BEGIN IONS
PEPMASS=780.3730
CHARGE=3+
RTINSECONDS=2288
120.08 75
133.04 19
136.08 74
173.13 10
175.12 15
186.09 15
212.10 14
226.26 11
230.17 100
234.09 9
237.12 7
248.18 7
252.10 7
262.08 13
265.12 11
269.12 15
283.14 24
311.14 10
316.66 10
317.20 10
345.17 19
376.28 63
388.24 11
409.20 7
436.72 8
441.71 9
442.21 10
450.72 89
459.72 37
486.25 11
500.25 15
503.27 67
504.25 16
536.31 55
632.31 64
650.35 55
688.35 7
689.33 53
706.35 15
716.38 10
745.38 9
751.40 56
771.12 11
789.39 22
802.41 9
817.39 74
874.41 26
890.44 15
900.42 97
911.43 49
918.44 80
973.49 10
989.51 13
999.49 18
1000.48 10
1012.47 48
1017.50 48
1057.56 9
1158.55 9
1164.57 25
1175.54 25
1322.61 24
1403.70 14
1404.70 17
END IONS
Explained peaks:
| m/z | ion |
|---|---|
| 376.28 | y1 +K[TMT6plex] |
| 536.31 | y2 +C[Carbamidomethyl] |
| 650.35 | y3 +N |
| 751.40 | y4 +T |
| 911.43 | y5 +C[Carbamidomethyl] |
| 1012.47 | y6 +T |
| 1175.54 | y7 +Y |
| 1322.61 | y8 +F |
| 317.20 | b1 +[TMT6plex]-S |
| 388.24 | b2 +A |
| 503.27 | b3 +D |
| 632.31 | b4 +E |
| 689.33 | b5 +G |
| 817.39 | b6 +Q |
| 918.44 | b7 +T |
| 1017.50 | b8 +V |
| 1164.57 | b9 +F |
| 900.42 | b7-H2O |
| 999.49 | b8-H2O |
| 1000.48 | b8-NH3 |
| 789.39 | a6 |
| 890.44 | a7 |
| 989.51 | a8 |
| 186.09 | internal-GQ |
| 234.09 | internal-TC[Carbamidomethyl]-CO |
| 237.12 | internal-YT-CO |
| 262.08 | internal-TC[Carbamidomethyl] |
| 265.12 | internal-YT |
| 283.14 | internal-FY-CO |
| 311.14 | internal-FY |
| 120.08 | imm F |
| 133.04 | imm C(cam) |
| 136.08 | imm Y |
| 230.17 | cleaved tag |
Best match: [TMT6plex]-SADEGQTVFYTC[Carbamidomethyl]TNC[Carbamidomethyl]K[TMT6plex]
Estimated confidence: 0.99
Modifications: a TMT 6/10/11-plex tag on the N-terminus, carbamidomethylation on C12, carbamidomethylation on C15 and a TMT 6/10/11-plex tag on K16; Formula: C93[13C]8H157N23[15N]2O34S2; Theoretical neutral mass: 2338.0975 Da; Bonds covered: 15 of 15; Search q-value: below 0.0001; Residues whose order the peaks leave open: none

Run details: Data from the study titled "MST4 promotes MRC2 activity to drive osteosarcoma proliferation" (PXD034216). The sample was taken from Homo sapiens. Conditions of this sample: strain: SaOS-2; material: osteosarcoma cells; tmt mix: MST4 overexpression and empty vector control, three replicates each. The protease used was trypsin. Spectra were recorded on Orbitrap Fusion using HCD fragmentation.